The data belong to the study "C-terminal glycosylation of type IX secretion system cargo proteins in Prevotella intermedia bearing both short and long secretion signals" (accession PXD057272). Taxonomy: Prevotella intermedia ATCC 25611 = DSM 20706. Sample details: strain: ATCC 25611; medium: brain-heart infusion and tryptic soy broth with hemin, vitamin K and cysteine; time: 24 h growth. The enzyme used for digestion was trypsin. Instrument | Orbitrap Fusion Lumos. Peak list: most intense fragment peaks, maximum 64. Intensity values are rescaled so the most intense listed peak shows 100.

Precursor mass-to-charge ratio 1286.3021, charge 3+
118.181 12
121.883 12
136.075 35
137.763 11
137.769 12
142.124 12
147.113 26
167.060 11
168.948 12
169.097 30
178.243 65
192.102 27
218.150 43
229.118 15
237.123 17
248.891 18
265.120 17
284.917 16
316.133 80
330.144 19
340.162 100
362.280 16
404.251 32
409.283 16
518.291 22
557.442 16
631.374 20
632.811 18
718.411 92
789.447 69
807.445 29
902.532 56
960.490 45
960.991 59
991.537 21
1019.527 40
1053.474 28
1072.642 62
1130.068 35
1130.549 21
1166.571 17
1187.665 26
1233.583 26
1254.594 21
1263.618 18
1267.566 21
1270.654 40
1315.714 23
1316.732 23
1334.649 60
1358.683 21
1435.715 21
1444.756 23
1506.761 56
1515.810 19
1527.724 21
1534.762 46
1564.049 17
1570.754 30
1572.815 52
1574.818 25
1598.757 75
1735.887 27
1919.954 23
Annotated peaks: 147.113 [y1 +K], 218.150 [y2 +A], 404.251 [y4 +SV], 518.291 [y5 +N], 631.374 [y6 +L], 718.411 [y7 +S], 789.447 [y8 +A], 902.532 [y9 +L], 1072.642 [y11 +GL], 1187.665 [y12 +N[+0.9840]], 1315.714 [y13 +Q], 1444.756 [y14 +E], 1515.810 [y15 +A], 1572.815 [y16 +G], 1735.887 [y17 +Y], 1919.954 [y19 +PS], 960.490 [y19++], 1130.068 [y23++], 1270.654 [y26++ +PLA], 265.120 [b2 +YT], 1527.724 [b15], 1598.757 [b16 +A], 1534.762 [b16-CH4SO], 237.123 [a2], 169.097 [internal PA], 316.133 [internal PAM[+15.9949]], 340.162 [internal PGAN], 136.075 [Imm-Y], 960.991 [y19++ 13C]
Peptide candidates:
* YTPAM[+15.9949]PDGRPSGAPLAPGANPSYGAEQN[+0.9840]GLLASLNSVAK - moderate, 80%
Neutral mass: 3855.884 Da